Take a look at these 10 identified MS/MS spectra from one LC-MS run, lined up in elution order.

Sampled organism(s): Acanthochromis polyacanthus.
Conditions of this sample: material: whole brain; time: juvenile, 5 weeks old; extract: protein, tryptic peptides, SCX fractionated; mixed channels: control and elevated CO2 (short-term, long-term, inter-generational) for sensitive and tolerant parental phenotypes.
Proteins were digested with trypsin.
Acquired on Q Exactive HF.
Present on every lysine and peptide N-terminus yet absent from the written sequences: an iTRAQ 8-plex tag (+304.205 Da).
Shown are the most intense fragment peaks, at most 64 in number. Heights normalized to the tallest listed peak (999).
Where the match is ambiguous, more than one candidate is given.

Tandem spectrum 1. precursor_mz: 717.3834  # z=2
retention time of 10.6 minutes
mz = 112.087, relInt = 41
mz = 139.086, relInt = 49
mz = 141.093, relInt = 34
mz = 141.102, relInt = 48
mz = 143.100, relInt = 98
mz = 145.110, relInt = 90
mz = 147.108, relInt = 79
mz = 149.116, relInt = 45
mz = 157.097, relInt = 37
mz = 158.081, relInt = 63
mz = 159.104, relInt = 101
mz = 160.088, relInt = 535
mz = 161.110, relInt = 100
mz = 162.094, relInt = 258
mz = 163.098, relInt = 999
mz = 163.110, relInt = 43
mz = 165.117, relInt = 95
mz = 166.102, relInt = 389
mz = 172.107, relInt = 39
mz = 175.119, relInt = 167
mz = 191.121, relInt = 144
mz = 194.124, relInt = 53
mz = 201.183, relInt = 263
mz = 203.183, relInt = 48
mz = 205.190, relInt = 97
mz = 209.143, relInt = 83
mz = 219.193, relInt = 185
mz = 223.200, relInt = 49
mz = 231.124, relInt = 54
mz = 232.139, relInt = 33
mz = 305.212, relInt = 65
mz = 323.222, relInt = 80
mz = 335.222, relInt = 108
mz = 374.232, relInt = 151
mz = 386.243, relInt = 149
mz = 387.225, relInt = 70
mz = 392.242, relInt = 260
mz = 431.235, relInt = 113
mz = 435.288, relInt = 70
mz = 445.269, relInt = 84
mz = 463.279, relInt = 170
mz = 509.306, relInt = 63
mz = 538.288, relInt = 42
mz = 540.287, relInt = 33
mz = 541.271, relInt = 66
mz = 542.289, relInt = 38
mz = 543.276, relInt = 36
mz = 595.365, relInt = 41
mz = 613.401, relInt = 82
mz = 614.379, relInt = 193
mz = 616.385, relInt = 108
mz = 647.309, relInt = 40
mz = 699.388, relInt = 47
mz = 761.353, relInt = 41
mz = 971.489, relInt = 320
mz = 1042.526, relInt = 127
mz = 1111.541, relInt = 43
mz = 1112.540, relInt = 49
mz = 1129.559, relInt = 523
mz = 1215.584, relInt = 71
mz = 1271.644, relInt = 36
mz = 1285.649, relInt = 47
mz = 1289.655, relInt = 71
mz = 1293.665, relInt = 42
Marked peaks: 175.12: y1; 232.14: y2; 431.24: y4; 647.31: y6; 761.35: y7; 971.49: y9; 1042.53: y10; 392.24: b1; 463.28: b2; 445.27: b2-H2O; 435.29: a2; 112.09: R-NH3 immonium; 305.21: whole tag
Match: SAPLNSEAQGR
Match probability: 0.99
Also possible: none
Theoretical neutral mass: 1432.7577 Da
Bond coverage: 7 of 10
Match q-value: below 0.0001
Neutral mass: 1432.752 Da

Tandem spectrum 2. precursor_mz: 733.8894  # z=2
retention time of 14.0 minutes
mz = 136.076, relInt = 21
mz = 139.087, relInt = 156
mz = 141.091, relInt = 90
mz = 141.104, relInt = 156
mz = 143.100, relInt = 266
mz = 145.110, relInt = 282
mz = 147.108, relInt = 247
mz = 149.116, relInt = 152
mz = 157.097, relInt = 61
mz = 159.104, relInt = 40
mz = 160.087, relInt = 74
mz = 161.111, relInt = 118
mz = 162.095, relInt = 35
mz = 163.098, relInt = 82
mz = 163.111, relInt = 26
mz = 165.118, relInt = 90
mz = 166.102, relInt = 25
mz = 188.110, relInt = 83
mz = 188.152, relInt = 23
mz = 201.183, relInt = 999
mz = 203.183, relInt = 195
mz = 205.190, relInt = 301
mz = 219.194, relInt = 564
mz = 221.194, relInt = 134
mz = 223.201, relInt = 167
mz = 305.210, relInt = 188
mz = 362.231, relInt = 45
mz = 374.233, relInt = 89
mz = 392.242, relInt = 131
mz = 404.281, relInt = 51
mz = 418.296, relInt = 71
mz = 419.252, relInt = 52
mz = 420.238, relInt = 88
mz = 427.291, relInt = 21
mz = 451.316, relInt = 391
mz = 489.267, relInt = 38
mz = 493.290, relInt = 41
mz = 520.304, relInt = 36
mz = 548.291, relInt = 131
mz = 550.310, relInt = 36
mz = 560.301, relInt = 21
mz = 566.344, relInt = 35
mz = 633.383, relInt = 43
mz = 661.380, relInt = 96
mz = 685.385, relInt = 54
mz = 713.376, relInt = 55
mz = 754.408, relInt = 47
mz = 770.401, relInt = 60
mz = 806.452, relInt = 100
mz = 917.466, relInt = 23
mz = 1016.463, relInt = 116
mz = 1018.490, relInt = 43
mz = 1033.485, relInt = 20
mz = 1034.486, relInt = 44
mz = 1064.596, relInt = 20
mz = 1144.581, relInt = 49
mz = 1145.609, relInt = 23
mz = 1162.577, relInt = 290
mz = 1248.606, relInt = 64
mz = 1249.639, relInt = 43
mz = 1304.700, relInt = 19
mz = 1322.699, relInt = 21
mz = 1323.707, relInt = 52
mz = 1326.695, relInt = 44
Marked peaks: 451.32: y1; 566.34: y2; 754.41: y4; 917.47: y5; 392.24: b1; 493.29: b2; 550.31: b3; 713.38: b4; 770.40: b5; 1016.46: b7; 136.08: Y immonium; 305.21: whole tag
Match: STGYGMDK
Match probability: 0.90
Also possible: none
Theoretical neutral mass: 1465.7696 Da
Bond coverage: 7 of 7
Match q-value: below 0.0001
Neutral mass: 1465.764 Da

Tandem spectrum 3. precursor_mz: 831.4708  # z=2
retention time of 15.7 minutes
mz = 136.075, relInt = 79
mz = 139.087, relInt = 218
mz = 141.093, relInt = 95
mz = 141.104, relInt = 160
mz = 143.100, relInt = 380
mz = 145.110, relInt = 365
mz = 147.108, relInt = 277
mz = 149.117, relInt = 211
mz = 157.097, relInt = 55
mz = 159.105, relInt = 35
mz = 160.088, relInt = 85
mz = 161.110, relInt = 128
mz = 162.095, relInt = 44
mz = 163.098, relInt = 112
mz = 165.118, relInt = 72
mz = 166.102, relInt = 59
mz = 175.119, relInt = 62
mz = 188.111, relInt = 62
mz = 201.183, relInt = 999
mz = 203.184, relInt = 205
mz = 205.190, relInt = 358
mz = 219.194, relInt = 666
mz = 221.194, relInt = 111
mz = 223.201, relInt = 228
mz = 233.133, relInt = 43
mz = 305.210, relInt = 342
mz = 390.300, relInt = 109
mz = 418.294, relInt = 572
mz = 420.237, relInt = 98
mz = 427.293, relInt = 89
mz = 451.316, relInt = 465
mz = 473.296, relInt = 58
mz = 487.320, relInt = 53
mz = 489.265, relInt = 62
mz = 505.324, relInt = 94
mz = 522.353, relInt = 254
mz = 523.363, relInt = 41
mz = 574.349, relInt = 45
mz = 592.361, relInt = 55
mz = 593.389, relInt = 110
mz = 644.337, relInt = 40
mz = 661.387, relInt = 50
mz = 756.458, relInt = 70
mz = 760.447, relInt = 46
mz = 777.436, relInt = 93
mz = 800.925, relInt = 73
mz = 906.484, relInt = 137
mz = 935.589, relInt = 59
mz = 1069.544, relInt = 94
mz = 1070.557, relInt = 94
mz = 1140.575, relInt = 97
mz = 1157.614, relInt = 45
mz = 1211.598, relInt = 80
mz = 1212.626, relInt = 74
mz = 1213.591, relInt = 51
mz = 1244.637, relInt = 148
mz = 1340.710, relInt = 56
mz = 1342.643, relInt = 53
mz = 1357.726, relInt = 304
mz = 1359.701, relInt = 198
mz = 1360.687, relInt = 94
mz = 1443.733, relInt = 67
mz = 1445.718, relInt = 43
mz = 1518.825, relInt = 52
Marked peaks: 451.32: y1; 522.35: y2; 593.39: y3; 756.46: y4; 1070.56: y7; 1157.61: y8; 1244.64: y9; 418.29: b1; 505.32: b2; 592.36: b3; 777.44: b5; 906.48: b6; 1069.54: b7; 1140.58: b8; 1211.60: b9; 487.32: b2-H2O; 574.35: b3-H2O; 390.30: a1; 136.08: Y immonium; 305.21: whole tag
Match: ISSGQEYAAK
Match probability: 0.99
Also possible: none
Theoretical neutral mass: 1660.9246 Da
Bond coverage: 8 of 9
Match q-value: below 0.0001
Neutral mass: 1660.927 Da

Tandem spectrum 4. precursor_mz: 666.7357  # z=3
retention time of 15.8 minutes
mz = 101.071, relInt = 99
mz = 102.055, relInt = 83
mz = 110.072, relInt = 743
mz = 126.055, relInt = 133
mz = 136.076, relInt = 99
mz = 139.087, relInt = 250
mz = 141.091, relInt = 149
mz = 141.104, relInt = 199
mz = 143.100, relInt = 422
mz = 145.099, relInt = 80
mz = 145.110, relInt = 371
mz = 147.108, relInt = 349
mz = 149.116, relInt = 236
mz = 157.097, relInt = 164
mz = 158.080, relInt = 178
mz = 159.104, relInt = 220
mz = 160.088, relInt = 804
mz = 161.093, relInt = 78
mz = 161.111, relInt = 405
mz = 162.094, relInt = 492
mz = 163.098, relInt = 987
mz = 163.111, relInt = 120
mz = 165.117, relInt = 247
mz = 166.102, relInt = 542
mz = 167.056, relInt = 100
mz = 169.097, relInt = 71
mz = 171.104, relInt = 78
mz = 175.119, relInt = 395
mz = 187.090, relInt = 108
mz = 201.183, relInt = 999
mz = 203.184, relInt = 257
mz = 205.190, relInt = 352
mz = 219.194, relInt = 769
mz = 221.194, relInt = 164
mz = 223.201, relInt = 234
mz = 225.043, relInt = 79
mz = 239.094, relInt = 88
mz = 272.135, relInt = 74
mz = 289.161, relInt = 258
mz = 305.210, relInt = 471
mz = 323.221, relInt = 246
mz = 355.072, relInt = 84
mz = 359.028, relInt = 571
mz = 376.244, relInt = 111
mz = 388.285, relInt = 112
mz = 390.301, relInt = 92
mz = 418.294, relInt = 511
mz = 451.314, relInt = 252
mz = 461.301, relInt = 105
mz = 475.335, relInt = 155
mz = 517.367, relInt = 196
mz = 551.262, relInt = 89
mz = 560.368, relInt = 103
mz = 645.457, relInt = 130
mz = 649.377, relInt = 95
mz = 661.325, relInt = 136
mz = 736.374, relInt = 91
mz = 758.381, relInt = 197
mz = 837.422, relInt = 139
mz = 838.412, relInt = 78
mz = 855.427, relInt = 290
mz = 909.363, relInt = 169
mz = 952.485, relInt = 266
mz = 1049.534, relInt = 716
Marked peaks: 175.12: y1; 661.33: y7; 758.38: y8; 855.43: y9; 952.49: y10; 1049.53: y11; 418.29: b1; 517.37: b2; 475.34: b3²⁺; 837.42: y9-H2O; 838.41: y9-NH3; 390.30: a1; 305.21: whole tag
Match: IVKPPPPPSSSAGR
Match probability: 0.99
Also possible: none
Theoretical neutral mass: 1997.1883 Da
Bond coverage: 8 of 13
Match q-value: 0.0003
Taxon: Acanthochromis polyacanthus
Neutral mass: 1997.185 Da

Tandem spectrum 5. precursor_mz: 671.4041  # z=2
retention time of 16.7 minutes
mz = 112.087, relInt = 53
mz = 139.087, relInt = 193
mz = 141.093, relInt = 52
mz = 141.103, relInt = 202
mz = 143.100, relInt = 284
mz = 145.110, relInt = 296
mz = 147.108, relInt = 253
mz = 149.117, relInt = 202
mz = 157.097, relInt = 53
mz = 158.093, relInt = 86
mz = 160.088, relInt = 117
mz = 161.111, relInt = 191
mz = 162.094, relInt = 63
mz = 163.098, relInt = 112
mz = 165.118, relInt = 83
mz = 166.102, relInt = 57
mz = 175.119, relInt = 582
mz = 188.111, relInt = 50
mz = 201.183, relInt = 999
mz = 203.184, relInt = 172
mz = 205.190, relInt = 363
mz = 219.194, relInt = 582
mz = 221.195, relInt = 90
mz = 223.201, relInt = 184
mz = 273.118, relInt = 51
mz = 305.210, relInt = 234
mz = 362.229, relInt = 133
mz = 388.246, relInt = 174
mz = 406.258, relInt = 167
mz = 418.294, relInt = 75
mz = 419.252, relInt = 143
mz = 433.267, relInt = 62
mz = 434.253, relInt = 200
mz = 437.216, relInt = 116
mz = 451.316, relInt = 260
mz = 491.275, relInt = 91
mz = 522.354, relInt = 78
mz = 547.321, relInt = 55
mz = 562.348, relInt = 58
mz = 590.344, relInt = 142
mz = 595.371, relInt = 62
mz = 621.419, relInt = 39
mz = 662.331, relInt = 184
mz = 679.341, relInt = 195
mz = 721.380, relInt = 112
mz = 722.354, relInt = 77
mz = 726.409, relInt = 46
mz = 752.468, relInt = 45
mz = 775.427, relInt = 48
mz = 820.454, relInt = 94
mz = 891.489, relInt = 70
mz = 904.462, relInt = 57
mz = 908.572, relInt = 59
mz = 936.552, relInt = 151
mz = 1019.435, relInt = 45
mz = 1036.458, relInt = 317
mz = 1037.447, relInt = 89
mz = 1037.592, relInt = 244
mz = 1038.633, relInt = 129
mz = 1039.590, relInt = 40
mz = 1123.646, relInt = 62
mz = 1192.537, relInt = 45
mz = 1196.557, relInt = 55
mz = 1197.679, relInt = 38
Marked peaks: 451.32: y1; 522.35: y2; 621.42: y3; 752.47: y4; 434.25: b1; 491.28: b2; 590.34: b3; 721.38: b4; 820.45: b5; 891.49: b6; 406.26: a1; 562.35: a3; 305.21: whole tag
Match: EGVMVAK
Match probability: 0.90
Also possible: none
Theoretical neutral mass: 1340.7947 Da
Bond coverage: 6 of 6
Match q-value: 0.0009
Taxon: Acanthochromis polyacanthus
Neutral mass: 1340.794 Da

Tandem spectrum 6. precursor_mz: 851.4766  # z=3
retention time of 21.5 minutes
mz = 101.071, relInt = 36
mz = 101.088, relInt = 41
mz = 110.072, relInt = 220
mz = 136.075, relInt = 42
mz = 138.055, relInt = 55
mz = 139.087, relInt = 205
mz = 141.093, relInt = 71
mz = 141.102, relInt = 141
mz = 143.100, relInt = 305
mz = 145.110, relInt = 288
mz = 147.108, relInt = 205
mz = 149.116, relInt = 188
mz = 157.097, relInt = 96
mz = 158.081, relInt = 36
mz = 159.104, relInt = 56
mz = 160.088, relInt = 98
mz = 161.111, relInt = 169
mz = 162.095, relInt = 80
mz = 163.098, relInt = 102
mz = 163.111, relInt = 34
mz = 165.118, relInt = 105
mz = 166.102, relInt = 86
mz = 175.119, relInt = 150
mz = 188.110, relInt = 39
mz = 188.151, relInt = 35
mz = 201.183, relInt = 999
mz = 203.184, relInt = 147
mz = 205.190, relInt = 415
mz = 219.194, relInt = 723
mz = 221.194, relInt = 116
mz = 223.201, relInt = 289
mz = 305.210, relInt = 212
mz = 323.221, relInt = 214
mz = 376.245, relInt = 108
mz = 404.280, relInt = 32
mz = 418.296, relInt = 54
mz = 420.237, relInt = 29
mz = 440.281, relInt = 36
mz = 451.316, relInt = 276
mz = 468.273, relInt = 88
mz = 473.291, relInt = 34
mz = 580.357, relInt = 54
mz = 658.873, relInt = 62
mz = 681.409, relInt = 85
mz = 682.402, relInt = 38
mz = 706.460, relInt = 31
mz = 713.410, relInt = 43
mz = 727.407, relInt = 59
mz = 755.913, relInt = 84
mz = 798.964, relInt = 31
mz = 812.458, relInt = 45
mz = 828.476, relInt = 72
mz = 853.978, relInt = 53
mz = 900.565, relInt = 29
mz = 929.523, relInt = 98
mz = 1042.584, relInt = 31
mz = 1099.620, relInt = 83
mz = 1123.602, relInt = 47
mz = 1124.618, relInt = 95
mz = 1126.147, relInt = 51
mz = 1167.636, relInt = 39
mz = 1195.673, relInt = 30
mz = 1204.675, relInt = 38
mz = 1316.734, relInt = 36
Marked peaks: 451.32: y1; 580.36: y2; 681.41: y3; 828.48: y4; 929.52: y5; 1042.58: y6; 1099.62: y7; 468.27: b1; 900.57: b2; 1316.73: b5; 658.87: b5²⁺; 727.41: b6²⁺; 755.91: b7²⁺; 812.46: b8²⁺; 853.98: b9-H2O²⁺; 440.28: a1; 110.07: H immonium; 136.08: Y immonium; 305.21: whole tag
Match: YKWTEHGLTFTEK
Match probability: 0.99
Also possible: none
Theoretical neutral mass: 2551.4203 Da
Bond coverage: 10 of 12
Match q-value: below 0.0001
Taxon: Acanthochromis polyacanthus
Neutral mass: 2551.408 Da

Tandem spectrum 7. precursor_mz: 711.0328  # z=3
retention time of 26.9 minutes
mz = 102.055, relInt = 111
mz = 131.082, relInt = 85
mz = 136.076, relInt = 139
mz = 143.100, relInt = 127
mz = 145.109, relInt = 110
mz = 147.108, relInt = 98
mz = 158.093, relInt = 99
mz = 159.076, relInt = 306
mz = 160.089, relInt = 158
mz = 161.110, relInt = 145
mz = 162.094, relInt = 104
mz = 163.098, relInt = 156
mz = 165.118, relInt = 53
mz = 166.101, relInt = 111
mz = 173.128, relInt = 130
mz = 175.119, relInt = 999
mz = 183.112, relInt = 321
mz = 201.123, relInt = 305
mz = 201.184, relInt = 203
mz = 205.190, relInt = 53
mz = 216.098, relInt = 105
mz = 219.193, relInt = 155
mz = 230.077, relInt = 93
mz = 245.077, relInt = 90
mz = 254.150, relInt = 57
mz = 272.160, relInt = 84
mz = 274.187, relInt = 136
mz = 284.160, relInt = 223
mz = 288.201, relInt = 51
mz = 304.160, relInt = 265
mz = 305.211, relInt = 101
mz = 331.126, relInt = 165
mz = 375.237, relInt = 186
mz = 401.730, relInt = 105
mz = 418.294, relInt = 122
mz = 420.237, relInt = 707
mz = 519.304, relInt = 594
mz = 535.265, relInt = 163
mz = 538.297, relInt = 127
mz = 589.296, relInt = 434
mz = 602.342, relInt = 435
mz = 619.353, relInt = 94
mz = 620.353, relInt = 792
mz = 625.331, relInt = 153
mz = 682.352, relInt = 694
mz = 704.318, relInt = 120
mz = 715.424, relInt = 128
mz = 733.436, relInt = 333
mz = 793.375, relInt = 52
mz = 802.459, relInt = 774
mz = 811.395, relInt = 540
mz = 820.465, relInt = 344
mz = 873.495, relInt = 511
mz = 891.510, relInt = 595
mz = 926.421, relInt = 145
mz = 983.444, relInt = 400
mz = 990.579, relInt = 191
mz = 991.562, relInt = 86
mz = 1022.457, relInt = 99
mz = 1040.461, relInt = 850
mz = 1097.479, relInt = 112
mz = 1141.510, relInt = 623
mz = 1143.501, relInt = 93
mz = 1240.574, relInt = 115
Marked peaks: 175.12: y1; 274.19: y2; 375.24: y3; 538.30: y4; 625.33: y5; 682.35: y6; 811.40: y7; 926.42: y8; 983.44: y9; 1040.46: y10; 1141.51: y11; 1240.57: y12; 420.24: b1; 519.30: b2; 620.35: b3; 733.44: b4; 820.47: b5; 891.51: b6; 990.58: b7; 158.09: y1-NH3; 304.16: y5-H2O²⁺; 793.38: y7-H2O; 1022.46: y10-H2O; 602.34: b3-H2O; 715.42: b4-H2O; 802.46: b5-H2O; 873.50: b6-H2O; 131.08: internal-SA-CO; 159.08: internal-SA; 173.13: internal-VT-CO; 183.11: internal-VT-H2O; 201.12: internal-VT; 216.10: internal-TGG; 230.08: internal-GGD; 245.08: internal-DE; 254.15: internal-LSA-H2O; 272.16: internal-LSA; 331.13: internal-TGGD; 102.06: E immonium; 136.08: Y immonium; 305.21: whole tag
Match: DVTLSAVTGGDEGSYTVR
Match probability: 0.99
Also possible: none
Theoretical neutral mass: 2130.0747 Da
Bond coverage: 17 of 17
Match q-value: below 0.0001
Neutral mass: 2130.077 Da

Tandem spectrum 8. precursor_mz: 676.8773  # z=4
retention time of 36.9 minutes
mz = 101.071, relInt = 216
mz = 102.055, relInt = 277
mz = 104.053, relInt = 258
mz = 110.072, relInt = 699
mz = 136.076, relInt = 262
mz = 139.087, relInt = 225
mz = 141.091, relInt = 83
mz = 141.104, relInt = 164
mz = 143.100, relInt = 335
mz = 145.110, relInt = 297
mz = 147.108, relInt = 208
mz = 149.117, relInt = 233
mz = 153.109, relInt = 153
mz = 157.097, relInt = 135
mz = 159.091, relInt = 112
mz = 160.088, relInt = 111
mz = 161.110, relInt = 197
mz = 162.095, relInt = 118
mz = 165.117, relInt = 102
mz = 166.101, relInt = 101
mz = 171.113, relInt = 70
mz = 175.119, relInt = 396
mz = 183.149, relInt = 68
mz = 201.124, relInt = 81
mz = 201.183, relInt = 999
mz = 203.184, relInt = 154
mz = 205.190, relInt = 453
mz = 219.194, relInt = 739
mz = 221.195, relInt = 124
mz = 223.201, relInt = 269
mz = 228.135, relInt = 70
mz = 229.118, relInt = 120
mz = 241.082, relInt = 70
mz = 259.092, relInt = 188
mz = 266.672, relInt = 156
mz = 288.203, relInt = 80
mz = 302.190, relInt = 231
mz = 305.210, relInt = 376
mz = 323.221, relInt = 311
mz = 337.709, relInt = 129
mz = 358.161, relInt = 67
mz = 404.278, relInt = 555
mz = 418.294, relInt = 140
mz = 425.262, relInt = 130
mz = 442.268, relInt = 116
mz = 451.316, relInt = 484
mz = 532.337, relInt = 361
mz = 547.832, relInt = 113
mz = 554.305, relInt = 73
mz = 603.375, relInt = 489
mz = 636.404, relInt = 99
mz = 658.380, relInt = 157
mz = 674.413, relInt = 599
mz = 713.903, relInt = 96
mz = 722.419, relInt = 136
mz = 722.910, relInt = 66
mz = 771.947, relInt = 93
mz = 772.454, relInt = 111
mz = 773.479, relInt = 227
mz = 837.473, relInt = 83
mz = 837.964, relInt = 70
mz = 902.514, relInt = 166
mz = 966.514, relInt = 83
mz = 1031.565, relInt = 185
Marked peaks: 175.12: y1; 288.20: y2; 425.26: y3; 554.31: y4; 658.38: y8²⁺; 722.42: y9²⁺; 771.95: y10²⁺; 837.47: y11²⁺; 966.51: y13²⁺; 404.28: b1; 532.34: b2; 603.38: b3; 674.41: b4; 773.48: b5; 902.51: b6; 1031.57: b7; 713.90: y9-NH3²⁺; 358.16: internal-VEE; 101.07: Q immonium; 102.06: E immonium; 104.05: M immonium; 110.07: H immonium; 305.21: whole tag; 772.45: y10²⁺ isotope
Match: VQAAVEEMVQSLEKEHIR
Match probability: 0.99
Also possible: none
Theoretical neutral mass: 2703.4839 Da
Bond coverage: 14 of 17
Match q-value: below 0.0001
Taxon: Acanthochromis polyacanthus
Neutral mass: 2703.480 Da

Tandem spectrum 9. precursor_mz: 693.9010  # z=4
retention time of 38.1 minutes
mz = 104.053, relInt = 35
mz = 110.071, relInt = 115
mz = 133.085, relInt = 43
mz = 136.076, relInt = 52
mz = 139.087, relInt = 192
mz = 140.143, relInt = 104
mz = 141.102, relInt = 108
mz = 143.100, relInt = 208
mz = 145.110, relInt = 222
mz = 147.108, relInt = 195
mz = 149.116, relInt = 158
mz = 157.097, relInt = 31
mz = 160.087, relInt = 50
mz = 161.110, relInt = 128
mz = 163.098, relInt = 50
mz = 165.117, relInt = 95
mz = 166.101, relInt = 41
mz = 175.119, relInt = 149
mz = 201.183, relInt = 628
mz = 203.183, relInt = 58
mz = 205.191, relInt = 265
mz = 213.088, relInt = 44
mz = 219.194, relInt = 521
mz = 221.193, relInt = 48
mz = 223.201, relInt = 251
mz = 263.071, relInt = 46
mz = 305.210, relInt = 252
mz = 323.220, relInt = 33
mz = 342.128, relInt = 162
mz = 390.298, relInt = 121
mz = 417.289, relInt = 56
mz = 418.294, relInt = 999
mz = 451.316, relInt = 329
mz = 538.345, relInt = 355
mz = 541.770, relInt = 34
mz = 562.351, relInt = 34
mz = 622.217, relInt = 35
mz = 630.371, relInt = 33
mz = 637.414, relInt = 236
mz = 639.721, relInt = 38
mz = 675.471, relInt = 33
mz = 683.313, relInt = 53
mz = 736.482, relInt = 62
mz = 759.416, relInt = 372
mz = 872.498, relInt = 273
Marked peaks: 451.32: y1; 538.35: y2; 637.41: y3; 736.48: y4; 418.29: b1; 630.37: b3; 759.42: b4; 872.50: b5; 390.30: a1; 342.13: internal-PDE; 104.05: M immonium; 305.21: whole tag
Match: IPDEIIDM(ox)VKEEVVSK
Match probability: 0.99
Also possible: none
Theoretical neutral mass: 2771.5759 Da
Bond coverage: 8 of 15
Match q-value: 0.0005
Taxon: Acanthochromis polyacanthus
Neutral mass: 2771.575 Da

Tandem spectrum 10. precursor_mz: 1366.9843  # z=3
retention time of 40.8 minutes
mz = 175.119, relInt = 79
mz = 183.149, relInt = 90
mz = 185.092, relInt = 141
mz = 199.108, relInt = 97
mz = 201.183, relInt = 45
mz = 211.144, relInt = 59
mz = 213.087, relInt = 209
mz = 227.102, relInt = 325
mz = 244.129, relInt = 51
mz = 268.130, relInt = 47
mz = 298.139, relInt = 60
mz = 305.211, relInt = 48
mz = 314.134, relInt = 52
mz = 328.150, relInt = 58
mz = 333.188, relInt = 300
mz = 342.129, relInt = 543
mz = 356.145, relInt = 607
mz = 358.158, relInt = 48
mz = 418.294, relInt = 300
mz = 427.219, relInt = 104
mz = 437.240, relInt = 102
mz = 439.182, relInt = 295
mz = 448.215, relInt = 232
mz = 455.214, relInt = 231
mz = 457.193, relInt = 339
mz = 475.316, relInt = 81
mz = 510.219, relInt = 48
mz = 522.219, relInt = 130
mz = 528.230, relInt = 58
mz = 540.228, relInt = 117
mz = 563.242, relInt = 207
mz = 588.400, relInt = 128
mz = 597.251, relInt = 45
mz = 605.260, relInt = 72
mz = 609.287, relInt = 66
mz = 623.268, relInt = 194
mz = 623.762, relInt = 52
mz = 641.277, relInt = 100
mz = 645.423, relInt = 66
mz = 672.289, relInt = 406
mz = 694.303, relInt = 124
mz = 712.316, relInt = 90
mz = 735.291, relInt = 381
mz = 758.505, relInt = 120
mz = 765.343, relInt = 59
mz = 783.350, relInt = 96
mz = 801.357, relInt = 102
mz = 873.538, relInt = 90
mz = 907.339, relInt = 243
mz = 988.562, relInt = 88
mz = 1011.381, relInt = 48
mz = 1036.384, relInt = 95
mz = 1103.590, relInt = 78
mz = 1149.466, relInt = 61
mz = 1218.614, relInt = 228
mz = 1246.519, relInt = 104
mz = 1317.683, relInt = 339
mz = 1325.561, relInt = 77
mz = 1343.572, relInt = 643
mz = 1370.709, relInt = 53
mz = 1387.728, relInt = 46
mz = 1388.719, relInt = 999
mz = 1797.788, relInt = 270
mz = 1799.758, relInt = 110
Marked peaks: 175.12: y1; 333.19: y3; 448.22: y4; 563.24: y5; 735.29: y7; 907.34: y9; 1036.38: y10; 1149.47: y11; 1246.52: y12; 623.76: y12²⁺; 1343.57: y13; 672.29: y13²⁺; 1797.79: y17; 418.29: b1; 475.32: b2; 588.40: b3; 645.42: b4; 758.51: b5; 873.54: b6; 988.56: b7; 1103.59: b8; 1218.61: b9; 1317.68: b10; 1388.72: b11; 1325.56: y13-H2O; 1370.71: b11-H2O; 183.15: internal-IP-CO; 185.09: internal-PD-CO; 199.11: internal-PE-CO; 211.14: internal-IP; 213.09: internal-PD; 227.10: internal-PE; 244.13: internal-TAA; 298.14: internal-APE; 342.13: internal-PDE; 356.15: internal-PEE; 358.16: internal-DEI; 437.24: internal-EIPP; 455.21: internal-IPDE; 457.19: internal-PEET; 609.29: internal-PPLEGD; 305.21: whole tag
Match: LGLGIDDDDVAPEETTTAAIPDEIPPLEGDGDDDASR
Match probability: 0.99
Also possible: none
Theoretical neutral mass: 4097.9231 Da
Bond coverage: 22 of 36
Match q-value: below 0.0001
Taxon: Acanthochromis polyacanthus
Neutral mass: 4097.931 Da